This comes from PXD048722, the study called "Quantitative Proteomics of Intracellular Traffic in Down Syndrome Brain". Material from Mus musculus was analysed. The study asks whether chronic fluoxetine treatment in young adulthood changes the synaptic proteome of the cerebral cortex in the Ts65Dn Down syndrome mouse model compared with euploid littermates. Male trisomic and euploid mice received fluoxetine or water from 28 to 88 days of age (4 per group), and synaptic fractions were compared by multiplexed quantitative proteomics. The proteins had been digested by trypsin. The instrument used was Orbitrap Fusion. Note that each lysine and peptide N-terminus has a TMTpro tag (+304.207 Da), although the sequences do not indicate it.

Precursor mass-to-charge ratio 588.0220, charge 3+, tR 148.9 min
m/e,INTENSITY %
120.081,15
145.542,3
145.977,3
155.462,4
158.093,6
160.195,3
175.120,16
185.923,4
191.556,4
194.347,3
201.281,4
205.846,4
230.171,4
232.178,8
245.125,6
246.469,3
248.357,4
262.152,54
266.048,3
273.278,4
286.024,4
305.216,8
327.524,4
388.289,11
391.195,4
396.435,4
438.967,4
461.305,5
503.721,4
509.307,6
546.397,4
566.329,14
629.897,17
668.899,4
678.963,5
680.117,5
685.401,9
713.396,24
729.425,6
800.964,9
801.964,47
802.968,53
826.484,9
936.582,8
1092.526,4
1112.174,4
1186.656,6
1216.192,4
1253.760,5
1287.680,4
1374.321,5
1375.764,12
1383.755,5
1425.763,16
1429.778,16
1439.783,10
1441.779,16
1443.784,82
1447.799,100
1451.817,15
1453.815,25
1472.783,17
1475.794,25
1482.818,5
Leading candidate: GFGFIKLESR
How sure: 99%
Modified residues: only the fixed ones
Chemical formula: C70[13C]14H134N16[15N]4O20
Theoretical neutral mass: 1761.0434 Da
Explained intensity: 25%
Backbone bonds with an ion: 8 of 9
Taxon: Mus musculus
Precursor neutral mass: 1761.044 Da
Ion assignments: 120.081 [F immonium], 158.093 [y1-NH3], 175.120 [y1], 245.125 [y2-NH3], 262.152 [y2], 305.216 [cleaved tag], 391.195 [y3], 509.307 [b2], 566.329 [b3], 629.897 [b6²⁺], 685.401 [a4], 713.396 [b4], 826.484 [b5], 936.582 [y5], 1253.760 [y8]